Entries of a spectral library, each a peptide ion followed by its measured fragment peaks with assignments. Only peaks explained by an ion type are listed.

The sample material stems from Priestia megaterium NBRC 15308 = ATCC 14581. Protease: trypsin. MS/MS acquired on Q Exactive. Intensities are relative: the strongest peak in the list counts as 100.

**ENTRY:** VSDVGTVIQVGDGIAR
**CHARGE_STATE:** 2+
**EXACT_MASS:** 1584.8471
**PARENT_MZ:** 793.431
MZ	RelativeIntensity	Ion
157.097	3	int VG
158.092	4	y1-NH3
159.113	4	a2
169.097	8	b2-H2O
175.119	17	y1
183.113	3	int TV-H2O
187.108	26	b2
201.123	3	int TV
203.066	3	int SD
213.159	3	int VI
215.102	5	int DV
229.130	6	y2-NH3
240.134	23	int VGT-H2O
242.150	4	int IQ
246.156	8	y2
258.145	5	int VGT
274.140	3	a3
284.124	34	b3-H2O
302.135	38	b3
359.156	4	int SDVG
373.209	9	a4
399.233	3	y4-NH3
401.202	5	b4
416.261	100	y4
531.288	5	y5
541.261	13	b6-H2O
571.282	3	y6-NH3
588.310	34	y6
640.328	6	b7-H2O
687.378	26	y7
797.425	7	y8-H2O
798.413	14	y8-NH3
815.436	22	y8
928.520	67	y9
1027.589	18	y10
1128.636	8	y11
1167.652	7	y12-H2O
1168.639	3	y12-NH3
1185.660	29	y12
Confidence: confident

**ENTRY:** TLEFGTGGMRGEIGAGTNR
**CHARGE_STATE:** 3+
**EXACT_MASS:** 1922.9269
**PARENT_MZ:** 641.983
MZ	RelativeIntensity	Ion
141.065	1	int GT-H2O
158.092	3	y1-NH3
159.076	2	int GT
175.119	12	y1
187.144	100	a2
197.128	2	b2-H2O
215.139	23	b2
216.098	2	int TN
243.135	2	int LE
272.136	4	y2-NH3
289.161	1	y2
344.183	3	b3
430.207	2	y4-NH3
447.232	5	y4
507.262	1	y10-NH3^2
518.270	2	y5
558.264	2	y6-NH3
575.289	15	y6
629.805	1	y13-NH3^2
679.834	1	y14-H2O^2
688.374	9	y7
688.838	6	y14^2
695.333	1	b14-NH3^2
781.878	3	y16-H2O^2
817.411	1	y8
874.440	9	y9
1201.567	2	y12-NH3
1218.603	4	y12
1258.596	3	y13-NH3
1275.621	13	y13
1415.672	7	y15-H2O
1433.690	35	y15
1563.733	9	y16-NH3
1580.759	54	y16
1691.787	25	y17-H2O
1709.800	52	y17
Confidence: confident

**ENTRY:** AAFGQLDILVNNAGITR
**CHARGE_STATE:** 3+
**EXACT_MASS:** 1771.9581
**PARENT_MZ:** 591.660
MZ	RelativeIntensity	Ion
143.081	10	b2
158.092	12	y1-NH3
171.113	4	int GI
175.119	35	y1
185.165	12	int LV-CO
186.087	18	int GQ
191.118	5	int AF-CO
199.180	6	int IL-CO
201.123	10	int LD-CO
205.097	9	int FG
213.160	5	int LV
214.119	8	int VN
219.113	5	int AF
227.175	5	int IL
229.093	14	int NN
229.118	14	int LD
243.109	5	int NAG
259.140	22	y2-NH3
276.166	22	y2
290.150	6	b3
300.130	4	int NNA
333.155	19	int FGQ
342.201	16	int LDI
389.251	11	y3
414.196	7	int GQLD
429.249	5	y4-NH3
446.273	100	y4
475.229	7	b5
517.311	51	y5
588.313	5	b6
614.324	14	y6-NH3
631.353	42	y6
703.341	13	b7
728.368	38	y7-NH3
745.394	87	y7
798.412	9	b8-H2O
816.424	13	b8
827.437	23	y8-NH3
844.463	38	y8
940.521	9	y9-NH3
957.544	12	y9
Confidence: confident

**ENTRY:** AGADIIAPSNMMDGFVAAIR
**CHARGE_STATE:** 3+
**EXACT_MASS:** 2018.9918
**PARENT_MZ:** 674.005
MZ	RelativeIntensity	Ion
157.134	10	int IA-CO
158.092	6	y1-NH3
169.097	5	int AP
171.112	4	int VA
175.119	48	y1
185.092	4	int PS
185.129	8	int IA
199.181	4	int II-CO
200.102	8	b3
201.123	8	int DI-CO
227.175	4	int II
229.116	8	int DI
242.150	6	int VAA
244.093	12	int GAD
256.165	4	int AAI
271.176	10	y2-NH3
281.124	10	int PSN-H2O
288.202	10	y2
299.135	21	int PSN
315.130	32	b4
320.124	5	int DGF
342.211	8	y3-NH3
357.178	9	int GADI
359.240	19	y3
400.218	18	a5
410.202	9	b5-H2O
413.248	7	y4-NH3
428.212	17	b5
430.277	65	y4
513.306	4	a6
529.345	57	y5
541.297	8	b6
612.336	6	b7
676.239	8	int PSNMMD
676.412	14	y6
733.434	100	y7
830.454	5	y8-H2O
848.463	79	y8
979.501	33	y9
1110.541	10	y10
1224.587	6	y11
1311.625	5	y12
Confidence: confident

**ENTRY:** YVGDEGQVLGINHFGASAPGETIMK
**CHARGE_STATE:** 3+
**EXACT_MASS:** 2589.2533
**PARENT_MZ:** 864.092
MZ	RelativeIntensity	Ion
186.087	6	int GQ
235.144	100	a2
245.077	4	int DE
252.109	7	int NH
263.139	17	b2
272.124	4	int VGD
278.153	19	y2
284.124	21	int PGE
297.119	13	int EGQ-H2O
302.098	6	int GDE
315.130	5	int EGQ
320.160	3	b3
385.171	13	int PGET
391.237	7	y3
399.178	4	int NHF
422.214	4	int GINH
435.184	4	b4
492.286	15	y4
498.257	7	int PGETI
629.296	4	int PGETIM
678.350	4	y6
757.392	8	y7-H2O
775.401	55	y7
846.440	10	y8
933.469	14	y9
1004.506	3	y10
1061.528	30	y11
1208.597	17	y12
1345.659	12	y13
1459.700	9	y14
1629.804	13	y16
1742.892	9	y17
Confidence: confident